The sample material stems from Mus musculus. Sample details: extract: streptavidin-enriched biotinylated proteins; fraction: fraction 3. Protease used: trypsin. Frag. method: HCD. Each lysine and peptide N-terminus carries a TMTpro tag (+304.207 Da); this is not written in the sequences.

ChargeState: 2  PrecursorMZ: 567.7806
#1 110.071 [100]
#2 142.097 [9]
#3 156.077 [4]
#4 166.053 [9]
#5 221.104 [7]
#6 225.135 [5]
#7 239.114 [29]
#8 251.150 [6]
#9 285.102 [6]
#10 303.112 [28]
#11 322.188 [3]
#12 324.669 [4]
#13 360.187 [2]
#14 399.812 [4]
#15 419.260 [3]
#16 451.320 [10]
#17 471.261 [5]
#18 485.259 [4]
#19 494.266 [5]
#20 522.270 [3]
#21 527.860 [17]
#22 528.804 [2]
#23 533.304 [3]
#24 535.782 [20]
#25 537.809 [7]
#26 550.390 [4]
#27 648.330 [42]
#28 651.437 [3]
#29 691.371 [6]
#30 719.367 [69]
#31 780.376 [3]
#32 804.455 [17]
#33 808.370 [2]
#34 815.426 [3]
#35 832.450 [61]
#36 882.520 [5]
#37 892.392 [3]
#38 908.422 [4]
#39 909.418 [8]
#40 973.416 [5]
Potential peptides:
- NNDALHM(ox) (99%)
Formula: C40[13C]7H76N12[15N]2O16S | Calculated mass: 1133.5460 Da | Precursor error: +0.6 ppm | Explained intensity: 77% | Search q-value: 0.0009 | Source protein: Unconventional myosin-VI (Myo6, Q64331) | Residues: 597-603 | Protein's organism: Mus musculus | Neutral mass: 1133.547 Da
Peak labels:
- 110.071: H immonium
- 166.053: y1
- 239.114: y2-CH4SO
- 251.150: int LH
- 285.102: y2-H2O
- 303.112: y2
- 322.188: int ALH
- 419.260: b1
- 485.259: b6^2
- 533.304: b2
- 535.782: precursor-CH4SO^2
- 648.330: b3
- 691.371: a4
- 719.367: b4
- 804.455: a5
- 815.426: b5-NH3
- 832.450: b5